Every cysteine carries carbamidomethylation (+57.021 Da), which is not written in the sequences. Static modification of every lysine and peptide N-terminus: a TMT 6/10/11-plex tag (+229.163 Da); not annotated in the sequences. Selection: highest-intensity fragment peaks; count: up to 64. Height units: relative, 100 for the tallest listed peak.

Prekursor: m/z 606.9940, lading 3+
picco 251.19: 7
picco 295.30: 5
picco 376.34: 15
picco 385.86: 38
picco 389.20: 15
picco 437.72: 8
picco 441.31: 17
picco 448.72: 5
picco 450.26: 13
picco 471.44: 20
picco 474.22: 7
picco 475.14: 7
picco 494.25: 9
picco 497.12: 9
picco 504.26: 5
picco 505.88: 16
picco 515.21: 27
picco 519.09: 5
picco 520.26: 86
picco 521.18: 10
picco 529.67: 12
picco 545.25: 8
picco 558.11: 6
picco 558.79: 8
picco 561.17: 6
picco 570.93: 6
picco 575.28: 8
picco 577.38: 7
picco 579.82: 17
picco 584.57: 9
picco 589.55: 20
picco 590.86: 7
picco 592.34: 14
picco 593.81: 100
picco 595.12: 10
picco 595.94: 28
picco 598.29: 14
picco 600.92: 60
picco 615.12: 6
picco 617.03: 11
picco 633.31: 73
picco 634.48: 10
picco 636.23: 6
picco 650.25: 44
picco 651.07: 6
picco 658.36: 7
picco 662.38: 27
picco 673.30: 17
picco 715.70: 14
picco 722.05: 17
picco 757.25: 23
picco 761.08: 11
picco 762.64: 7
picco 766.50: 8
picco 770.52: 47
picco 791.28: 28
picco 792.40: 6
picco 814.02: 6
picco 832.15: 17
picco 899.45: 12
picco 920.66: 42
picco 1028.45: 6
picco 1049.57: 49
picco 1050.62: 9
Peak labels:
y3 +TLR	389.20
y4 +M	520.26
y5 +L	633.31
y6 +H	770.52
y6^2+	385.86
y7 +E	899.45
y7^2+	450.26
y8 +Q[+0.9840]	1028.45
b4	662.38
b5 +E	791.28
b6 +Q[+0.9840]	920.66
b7 +E	1049.57
b8^2+ +H	593.81
b9^2+ +L	650.25
b10^2+ +M	715.70
b11^2+ +T	766.50
y7-H2O^2+	441.31
b12-H2O^2+	814.02
b3 or y8^2+	515.21
prec-H2O^3+	600.92
y4 isotope	521.18
y5 isotope	634.48
b5 isotope	792.40
b7 isotope	1050.62
Candidate: ALTFEQ[+0.9840]EHLMTLR
Assignment confidence: 99%
Modified residues: deamidation on Q6; Calculated mass: 1817.9549 Da; Mass error: +2.9 ppm; Share of listed intensity explained: 64%; Source protein: Ribosomal protein L35 (PAPYR_811, A0ABQ8UV86); Location: 94-106; Protein's organism: Paratrimastix pyriformis; Order not shown by the fragments: A1-F4, L12-R13

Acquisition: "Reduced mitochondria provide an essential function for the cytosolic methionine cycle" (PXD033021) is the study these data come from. Taxonomy: Paratrimastix pyriformis. Recorded for this sample: material: cells; tmt channels: differential centrifugation subcellular fractions (LOPIT). The enzyme used for digestion was trypsin. Peptides were fragmented with CID and the spectra were recorded on Orbitrap Fusion. The fragment scans are low resolution (about ±0.5 m/z).